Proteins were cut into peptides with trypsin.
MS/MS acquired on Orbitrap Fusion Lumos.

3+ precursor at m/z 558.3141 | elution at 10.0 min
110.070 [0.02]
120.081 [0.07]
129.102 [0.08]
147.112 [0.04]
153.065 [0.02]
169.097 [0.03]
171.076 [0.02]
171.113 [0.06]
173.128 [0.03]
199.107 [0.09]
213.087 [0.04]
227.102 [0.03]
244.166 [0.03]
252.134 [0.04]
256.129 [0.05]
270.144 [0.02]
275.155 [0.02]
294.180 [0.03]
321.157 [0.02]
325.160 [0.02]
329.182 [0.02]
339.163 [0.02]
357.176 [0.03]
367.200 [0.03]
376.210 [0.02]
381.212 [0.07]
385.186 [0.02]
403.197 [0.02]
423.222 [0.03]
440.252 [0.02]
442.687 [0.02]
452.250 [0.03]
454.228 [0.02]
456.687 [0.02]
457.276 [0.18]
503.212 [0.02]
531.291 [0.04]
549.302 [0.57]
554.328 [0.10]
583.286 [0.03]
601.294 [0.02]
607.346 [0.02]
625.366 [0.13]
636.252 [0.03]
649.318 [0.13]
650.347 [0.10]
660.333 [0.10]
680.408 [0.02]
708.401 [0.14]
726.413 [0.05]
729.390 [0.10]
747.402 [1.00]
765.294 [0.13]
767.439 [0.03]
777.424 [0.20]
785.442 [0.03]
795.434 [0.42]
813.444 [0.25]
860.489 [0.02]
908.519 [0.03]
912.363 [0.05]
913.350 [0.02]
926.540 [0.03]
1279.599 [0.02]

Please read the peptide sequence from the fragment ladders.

The precursor has m/z 558.3141 and charge 3+, which gives a neutral mass of 1671.920 Da.

y-ion series, C-terminus onward, starting at 19.018 (water plus a proton):
y1 147.112: +128.094 = K
y2 294.180: +147.068 = F
y3 381.212: +87.032 = S
y4 452.250: +71.038 = A
y5 549.302: +97.052 = P
y6 650.347: +101.045 = T
y7 747.402: +97.055 = P
y8 860.489: +113.087 = L/I
Remaining mass between the last y ion and MH+: 812.44 = unidentified residues

b ions read from the N-terminal end; the starting point is a proton (1.007):
b(n) 457.276: +456.269 = unidentified residues
b(n) 554.328: +97.052 = P
b(n) 625.366: +71.038 = A
b(n) 726.413: +101.047 = T
b(n) 813.444: +87.031 = S

Combined: [456.269 Da]PATSLPTPASFK. These steps give only the mass of each gap. L stands for leucine or isoleucine, which have the same mass.

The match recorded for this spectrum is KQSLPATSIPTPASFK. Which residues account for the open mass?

KQSL weighs 456.270, for the gap of 456.269.
The whole peptide comes to 1671.920 Da, against 1671.920 measured.

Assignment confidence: 0.99
Identified fragments: 120.081 (b2-H2O++) | 129.102 (y1-H2O) | 147.112 (y1) | 169.097 (int PA) | 171.113 (int PT-CO) | 199.107 (int PT) | 252.134 (int PAT-H2O) | 256.129 (int PAS) | 270.144 (int PAT) | 275.155 (y5++) | 294.180 (y2) | 329.182 (int QSL) | 357.176 (int PATS) | 367.200 (int PTPA) | 381.212 (y3) | 403.197 (int PASF) | 440.252 (b4-NH3) | 452.250 (y4) | 454.228 (int PTPAS) | 457.276 (b4) | 531.291 (y5-H2O) | 549.302 (y5) | 554.328 (b5) | 601.294 (int PTPASF) | 625.366 (b6) | 650.347 (y6) | 708.401 (b7-H2O) | 726.413 (b7) | 729.390 (y7-H2O) | 747.402 (y7) | 795.434 (b8-H2O) | 813.444 (b8) | 860.489 (y8) | 908.519 (b9-H2O)